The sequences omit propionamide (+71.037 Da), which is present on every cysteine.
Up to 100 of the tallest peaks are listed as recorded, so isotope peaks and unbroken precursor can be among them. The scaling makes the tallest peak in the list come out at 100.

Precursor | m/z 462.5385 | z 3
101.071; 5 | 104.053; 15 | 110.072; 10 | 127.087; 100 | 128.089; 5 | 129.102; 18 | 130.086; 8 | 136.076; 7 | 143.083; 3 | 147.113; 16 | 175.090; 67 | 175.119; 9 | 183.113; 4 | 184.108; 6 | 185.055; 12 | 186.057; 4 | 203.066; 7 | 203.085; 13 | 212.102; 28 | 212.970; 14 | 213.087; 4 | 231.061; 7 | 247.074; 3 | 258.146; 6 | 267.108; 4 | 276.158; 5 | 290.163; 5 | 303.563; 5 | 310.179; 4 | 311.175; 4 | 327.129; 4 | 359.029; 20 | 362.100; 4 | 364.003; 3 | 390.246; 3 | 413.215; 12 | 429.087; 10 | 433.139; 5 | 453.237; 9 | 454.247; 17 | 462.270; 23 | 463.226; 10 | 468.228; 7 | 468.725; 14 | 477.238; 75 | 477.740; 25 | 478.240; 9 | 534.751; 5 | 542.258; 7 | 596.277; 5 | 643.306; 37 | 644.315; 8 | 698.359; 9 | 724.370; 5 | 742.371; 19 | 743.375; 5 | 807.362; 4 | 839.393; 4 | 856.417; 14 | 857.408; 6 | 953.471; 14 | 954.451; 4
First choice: AMDDPNVTEHEK [99%]
PTMs: none; Chemical formula: C56H88N16O23S; Calculated mass: 1384.5929 Da; Precursor mass error: +0.6 ppm; Explained intensity: 61%; Bonds covered: 10 of 11; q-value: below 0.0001; Protein: Carnitine O-acetyltransferase (CRAT, Q08DN5); Position in protein: 481-492; Protein's organism: Bos taurus; Stretches of unproven order: A1-M2
Annotated peaks:
104.05,imm. M
110.07,imm. H
129.10,y1-H2O
130.09,y1-NH3
147.11,y1
175.09,a2
184.11,internal PN-CO
203.07,internal DD-CO
203.09,b2
212.10,internal PN
213.09,internal DP
231.06,internal DD
247.07,internal MD
258.15,y2-H2O
267.11,internal EH
276.16,y2
327.13,internal DPN
362.10,internal MDD
413.22,y3
433.14,b4
468.73,y8-NH3^2
477.24,y8^2
477.74,y8^2 13C
478.24,y8^2 13C2
534.75,y9^2
542.26,y4
643.31,y5
644.32,y5 13C
724.37,y6-H2O
742.37,y6
743.38,y6 13C
839.39,y7-NH3
856.42,y7
953.47,y8

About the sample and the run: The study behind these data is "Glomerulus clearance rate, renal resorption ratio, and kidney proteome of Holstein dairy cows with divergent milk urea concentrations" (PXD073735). Sample: Bos taurus. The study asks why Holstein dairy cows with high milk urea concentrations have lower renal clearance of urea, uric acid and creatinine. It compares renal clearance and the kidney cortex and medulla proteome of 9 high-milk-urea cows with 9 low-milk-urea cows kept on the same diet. Sample conditions: strain: German Holstein; material: kidney cortex and medulla; medium: total mixed ration, 15% crude protein. Peptides were generated by digestion with trypsin. The peptides were measured on Q Exactive HF.